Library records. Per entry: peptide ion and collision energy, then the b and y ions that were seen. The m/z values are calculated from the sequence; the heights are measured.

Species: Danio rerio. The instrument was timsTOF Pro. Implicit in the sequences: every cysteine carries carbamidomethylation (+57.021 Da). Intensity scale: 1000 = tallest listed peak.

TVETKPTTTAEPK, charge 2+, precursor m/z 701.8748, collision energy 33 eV
244.166=179 (y2);
330.166=582 (b3);
373.208=299 (y3);
431.214=657 (b4);
559.309=582 (b5);
646.341=358 (y6);
656.361=134 (b6);
747.388=149 (y7);
844.441=1000 (y8);
972.536=134 (y9);
1073.584=328 (y10);
1159.584=597 (b11);
1202.626=373 (y11)

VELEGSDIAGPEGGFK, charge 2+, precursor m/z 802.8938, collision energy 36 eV
229.118=301 (b2);
294.181=293 (y2);
342.202=624 (b3);
351.203=391 (y3);
408.224=233 (y4);
471.245=662 (b4);
528.266=165 (b5);
537.267=150 (y5);
615.298=278 (b6);
634.320=1000 (y6);
691.341=451 (y7);
730.325=451 (b7);
762.378=391 (y8);
843.409=301 (b8);
875.462=158 (y9);
914.447=226 (b9);
971.468=158 (b10);
990.489=391 (y10);
1077.521=158 (y11);
1134.543=481 (y12);
1263.585=203 (y13)

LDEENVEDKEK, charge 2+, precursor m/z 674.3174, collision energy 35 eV
229.118=964 (b2);
276.155=655 (y2);
358.161=1000 (b3);
404.250=491 (y3);
487.203=164 (b4);
519.277=527 (y4);
601.246=200 (b5);
648.320=891 (y5);
700.315=764 (b6);
747.388=982 (y6);
861.431=345 (y7);
990.474=473 (y8);
1119.516=746 (y9)

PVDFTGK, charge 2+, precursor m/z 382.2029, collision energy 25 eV
204.134=373 (y2);
305.182=1000 (y3);
312.155=236 (b3);
452.250=446 (y4);
459.224=364 (b4);
567.277=764 (y5);
617.293=209 (b6);
666.346=382 (y6)

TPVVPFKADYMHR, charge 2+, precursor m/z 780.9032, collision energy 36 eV
298.176=299 (b3);
312.178=268 (y2);
397.245=546 (b4);
443.218=392 (y3);
494.297=577 (b5);
606.282=752 (y4);
721.309=206 (y5);
792.346=196 (y6);
920.441=402 (y7);
1164.562=1000 (y9);
1362.699=103 (y11)

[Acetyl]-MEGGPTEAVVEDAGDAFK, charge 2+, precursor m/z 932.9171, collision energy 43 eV
294.181=516 (y2);
303.101=280 (b2);
360.122=667 (b3);
365.218=1000 (y3);
417.144=570 (b4);
480.245=452 (y4);
537.267=215 (y5);
608.304=645 (y6);
615.244=258 (b6);
723.331=365 (y7);
744.287=118 (b7);
815.324=312 (b8);
852.373=613 (y8);
914.392=118 (b9);
951.442=301 (y9);
1013.461=97 (b10);
1050.510=226 (y10);
1121.547=516 (y11);
1250.590=430 (y12)

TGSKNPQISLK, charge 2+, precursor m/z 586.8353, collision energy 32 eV
246.108=93 (b3);
260.197=320 (y2);
347.229=454 (y3);
374.203=196 (b4);
460.313=474 (y4);
488.246=485 (b5);
585.299=113 (b6);
588.372=433 (y5);
685.424=1000 (y6);
713.358=268 (b7);
799.467=258 (y7);
826.442=330 (b8);
913.474=93 (b9);
927.562=93 (y8);
1014.594=134 (y9);
1071.616=124 (y10)

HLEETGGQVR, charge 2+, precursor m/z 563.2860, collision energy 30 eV
251.150=252 (b2);
459.267=1000 (y4);
509.235=486 (b4);
617.337=93 (y6);
746.379=318 (y7);
852.385=206 (b8);
875.422=374 (y8);
951.453=505 (b9);
988.506=411 (y9)

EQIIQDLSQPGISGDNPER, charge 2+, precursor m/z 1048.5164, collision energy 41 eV
258.108=1000 (b2);
371.193=875 (b3);
401.214=625 (y3);
484.277=643 (b4);
515.257=196 (y4);
612.335=500 (b5);
687.306=750 (y6);
727.362=161 (b6);
774.338=161 (y7);
840.446=428 (b7);
887.422=661 (y8);
927.478=643 (b8);
1041.496=339 (y10);
1055.537=839 (b9);
1169.555=661 (y11);
1256.587=786 (y12)

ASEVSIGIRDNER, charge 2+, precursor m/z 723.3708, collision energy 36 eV
288.119=343 (b3);
387.187=157 (b4);
418.204=514 (y3);
474.219=514 (b5);
533.231=1000 (y4);
587.304=600 (b6);
644.325=357 (b7);
859.438=743 (y7);
913.510=400 (b9);
1028.537=686 (b10);
1059.554=529 (y9);
1142.580=214 (b11);
1271.623=571 (b12)

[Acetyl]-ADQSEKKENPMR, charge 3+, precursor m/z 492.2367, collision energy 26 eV
229.082=614 (b2);
306.159=123 (y2);
357.140=153 (b3);
387.700=347 (y6++);
403.212=530 (y3);
415.206=38 (b7++);
444.173=81 (b4);
451.747=254 (y7++);
516.269=525 (y8++);
517.255=687 (y4);
536.749=242 (b9++);
559.785=691 (y9++);
573.215=199 (b5);
585.275=208 (b10++);
623.814=381 (y10++);
646.298=1000 (y5);
681.328=297 (y11++);
774.393=305 (y6);
829.405=119 (b7);
902.488=203 (y7);
1072.491=106 (b9);
1118.562=102 (y9)

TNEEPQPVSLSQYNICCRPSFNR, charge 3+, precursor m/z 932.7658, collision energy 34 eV
345.140=479 (b3);
468.727=426 (y7++);
474.183=894 (b4);
571.236=266 (b5);
605.284=287 (y9++);
662.306=925 (y10++);
699.294=564 (b6);
743.838=1000 (y11++);
807.867=287 (y12++);
851.383=394 (y13++);
895.416=117 (b8);
907.925=117 (y14++);
951.441=383 (y15++);
982.448=319 (b9);
1000.975=213 (y16++);
1049.501=404 (y17++);
1113.531=436 (y18++);
1162.057=564 (y19++);
1226.578=489 (y20++);
1291.100=96 (y21++)

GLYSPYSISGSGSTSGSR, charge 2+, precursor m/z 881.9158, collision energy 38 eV
319.172=704 (y3);
334.176=469 (b3);
406.204=259 (y4);
421.208=1000 (b4);
507.252=235 (y5);
518.261=519 (b5);
594.284=420 (y6);
651.306=136 (y7);
681.324=457 (b6);
738.338=543 (y8);
768.356=296 (b7);
795.359=963 (y9);
881.440=111 (b8);
882.391=321 (y10);
995.475=333 (y11);
1082.507=284 (y12);
1342.623=111 (y14)